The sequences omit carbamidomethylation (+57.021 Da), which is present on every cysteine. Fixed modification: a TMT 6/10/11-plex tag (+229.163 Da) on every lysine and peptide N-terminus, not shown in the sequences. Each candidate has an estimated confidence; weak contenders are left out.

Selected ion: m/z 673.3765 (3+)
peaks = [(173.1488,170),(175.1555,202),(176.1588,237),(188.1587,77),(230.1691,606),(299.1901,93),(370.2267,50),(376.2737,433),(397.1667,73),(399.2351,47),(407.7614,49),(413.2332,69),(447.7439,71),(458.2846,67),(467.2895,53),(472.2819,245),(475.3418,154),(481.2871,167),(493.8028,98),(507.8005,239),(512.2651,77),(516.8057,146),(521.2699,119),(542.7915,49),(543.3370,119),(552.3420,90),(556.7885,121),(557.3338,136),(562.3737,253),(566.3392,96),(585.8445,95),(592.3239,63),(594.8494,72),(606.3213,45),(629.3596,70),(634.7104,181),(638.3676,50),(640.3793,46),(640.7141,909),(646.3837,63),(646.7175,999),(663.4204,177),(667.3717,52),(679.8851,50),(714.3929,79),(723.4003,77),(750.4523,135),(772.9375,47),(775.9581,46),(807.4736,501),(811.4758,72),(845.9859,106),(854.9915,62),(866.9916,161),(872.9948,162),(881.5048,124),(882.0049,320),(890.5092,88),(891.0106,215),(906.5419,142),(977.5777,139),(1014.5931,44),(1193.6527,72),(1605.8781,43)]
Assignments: {"intact tag": 230.1691, "b2-H3PO4": 370.2267, "y1": 376.2737, "b1": 397.1667, "b4-H3PO4++": 407.7614, "b3++": 413.2332, "b4-H2O++": 447.7439, "b5-H3PO4++": 472.2819, "y2": 475.3418, "b6-H3PO4++": 507.8005, "b5-H2O++": 512.2651, "b5++": 521.2699, "b6++": 556.7885, "b7-H3PO4++": 557.3338, "y3": 562.3737, "b8-H3PO4++": 585.8445, "b7++": 606.3213, "b9-H3PO4++": 629.3596, "p-H3PO4+++": 640.7141, "y4": 663.4204, "p-H2O+++": 667.3717, "b10-H3PO4++": 679.8851, "b11-H3PO4++": 723.4003, "y5": 750.4523, "b12-H3PO4++": 772.9375, "y11++": 775.9581, "y6": 807.4736, "y12++": 811.4758, "y7": 906.5419, "y8": 977.5777, "b6-H3PO4": 1014.5931, "y10": 1193.6527}
Interpretation: S(+79.97)AKSEAVGSTSVK
Assignment confidence: confident
PTMs: phosphorylation on S1; Share of listed intensity explained: 54%; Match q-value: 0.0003; Protein match: Uncharacterized protein (CHLRE_10g450450v5, A0A2K3DB52); Organism: Chlamydomonas reinhardtii

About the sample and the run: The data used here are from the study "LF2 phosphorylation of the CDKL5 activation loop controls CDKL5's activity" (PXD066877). Taxonomy: Chlamydomonas reinhardtii. The sample: method: TMT 6-plex, Q Exactive Plus. The enzyme used for digestion was trypsin. Fragmentation was carried out by HCD.